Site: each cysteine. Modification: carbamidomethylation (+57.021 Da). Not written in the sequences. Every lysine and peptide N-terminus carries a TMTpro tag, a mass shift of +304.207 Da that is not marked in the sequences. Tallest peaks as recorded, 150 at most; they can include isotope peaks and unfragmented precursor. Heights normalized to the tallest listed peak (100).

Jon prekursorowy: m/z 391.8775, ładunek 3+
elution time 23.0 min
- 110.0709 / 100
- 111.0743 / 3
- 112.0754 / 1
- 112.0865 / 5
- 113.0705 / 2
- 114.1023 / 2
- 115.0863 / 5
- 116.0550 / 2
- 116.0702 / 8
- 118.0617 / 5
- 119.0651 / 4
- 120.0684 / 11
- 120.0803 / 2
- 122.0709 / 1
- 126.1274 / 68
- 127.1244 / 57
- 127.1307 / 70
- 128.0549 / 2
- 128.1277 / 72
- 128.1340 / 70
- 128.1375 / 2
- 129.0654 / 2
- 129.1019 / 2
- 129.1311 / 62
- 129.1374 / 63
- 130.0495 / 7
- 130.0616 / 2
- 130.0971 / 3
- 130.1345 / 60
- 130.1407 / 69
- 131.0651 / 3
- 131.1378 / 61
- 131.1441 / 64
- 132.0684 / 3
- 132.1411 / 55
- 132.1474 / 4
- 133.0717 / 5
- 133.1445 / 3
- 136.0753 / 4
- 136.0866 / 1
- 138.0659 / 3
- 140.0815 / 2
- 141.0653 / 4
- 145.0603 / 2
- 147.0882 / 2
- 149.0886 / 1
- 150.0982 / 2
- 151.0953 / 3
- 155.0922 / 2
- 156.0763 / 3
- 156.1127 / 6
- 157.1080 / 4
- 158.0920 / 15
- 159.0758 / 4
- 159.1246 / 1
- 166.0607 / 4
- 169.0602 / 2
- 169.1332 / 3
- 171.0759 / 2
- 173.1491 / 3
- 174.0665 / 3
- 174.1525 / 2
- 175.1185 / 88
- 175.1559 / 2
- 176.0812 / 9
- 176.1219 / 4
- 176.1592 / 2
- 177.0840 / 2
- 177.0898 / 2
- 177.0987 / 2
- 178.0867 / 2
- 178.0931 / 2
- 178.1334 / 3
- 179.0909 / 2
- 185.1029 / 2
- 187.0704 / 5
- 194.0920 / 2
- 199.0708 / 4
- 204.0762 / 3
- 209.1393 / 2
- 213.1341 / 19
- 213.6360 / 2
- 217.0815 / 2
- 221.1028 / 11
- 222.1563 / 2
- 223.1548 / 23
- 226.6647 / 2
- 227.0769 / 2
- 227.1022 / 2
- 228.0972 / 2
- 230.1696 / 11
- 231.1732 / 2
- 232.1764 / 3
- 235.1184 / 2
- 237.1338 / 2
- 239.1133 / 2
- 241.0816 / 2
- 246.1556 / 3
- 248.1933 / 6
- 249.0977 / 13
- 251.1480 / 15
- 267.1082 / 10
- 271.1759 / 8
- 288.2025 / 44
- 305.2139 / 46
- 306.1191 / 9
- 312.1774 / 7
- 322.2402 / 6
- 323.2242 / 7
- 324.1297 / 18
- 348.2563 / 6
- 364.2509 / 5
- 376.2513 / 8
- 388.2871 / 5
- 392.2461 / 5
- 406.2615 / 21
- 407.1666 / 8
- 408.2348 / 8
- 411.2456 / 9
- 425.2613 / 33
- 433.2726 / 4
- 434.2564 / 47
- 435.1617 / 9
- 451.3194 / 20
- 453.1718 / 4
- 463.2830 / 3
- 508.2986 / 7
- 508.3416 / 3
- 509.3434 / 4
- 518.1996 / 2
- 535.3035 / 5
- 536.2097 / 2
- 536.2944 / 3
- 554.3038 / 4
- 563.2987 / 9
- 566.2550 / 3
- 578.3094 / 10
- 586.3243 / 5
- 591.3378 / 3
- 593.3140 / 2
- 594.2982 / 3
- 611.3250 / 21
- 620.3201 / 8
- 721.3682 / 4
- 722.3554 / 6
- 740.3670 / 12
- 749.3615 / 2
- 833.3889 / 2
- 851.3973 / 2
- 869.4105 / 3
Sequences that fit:
* EEGEHIR	0.99
Modified residues: only the fixed ones
Formula: C43[13C]7H81N13[15N]2O17
Theoretical neutral mass: 1172.6110 Da
Error: -0.3 ppm
Source protein: Nuclear pore complex protein Nup88 (Nup88, Q8CEC0)
Neutral mass: 1172.611 Da
Assignments:
110.0709: H immonium
111.0743: H immonium iso1
112.0865: R-NH3 immonium
126.1274: tag reporter
127.1244: tag reporter
127.1307: tag reporter
128.1277: tag reporter
128.1340: tag reporter
128.1375: tag reporter
129.1311: tag reporter
129.1374: tag reporter
130.1345: tag reporter
130.1407: tag reporter
131.1378: tag reporter
131.1441: tag reporter
132.1411: tag reporter
132.1474: tag reporter
133.1445: tag reporter
157.1080: y_1-H2O
158.0920: y_1-NH3
159.0758: internal-EG-CO
169.0602: internal-EG-H2O
175.1185: y_1
176.1219: y_1 iso1
187.0704: internal-EG
213.1341: y_3(2+)
213.6360: y_3(2+) iso1
223.1548: internal-HI-CO
239.1133: internal-EH-CO
249.0977: internal-EH-H2O
251.1480: internal-HI
267.1082: internal-EH
271.1759: y_2-NH3
288.2025: y_2
305.2139: intact tag
306.1191: internal-GEH-H2O
324.1297: internal-GEH
406.2615: a_1
408.2348: y_3-NH3
425.2613: y_3
434.2564: b_1
453.1718: internal-EGEH
535.3035: a_2
536.2944: y_4-H2O
554.3038: y_4
563.2987: b_2
593.3140: y_5-H2O
594.2982: y_5-NH3
611.3250: y_5
620.3201: b_3
721.3682: a_4
722.3554: y_6-H2O
740.3670: y_6
749.3615: b_4

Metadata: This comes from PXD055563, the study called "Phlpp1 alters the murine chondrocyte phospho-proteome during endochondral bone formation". Sampled organism(s): Mus musculus. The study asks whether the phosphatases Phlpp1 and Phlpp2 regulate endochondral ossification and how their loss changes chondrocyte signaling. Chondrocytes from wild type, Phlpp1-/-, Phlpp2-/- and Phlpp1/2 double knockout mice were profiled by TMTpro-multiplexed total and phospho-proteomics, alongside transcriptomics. Sample details: material: chondrocytes; extract: total protein (unenriched); fraction: 03. Proteolysis: trypsin. The peptides were measured on Orbitrap Fusion Lumos.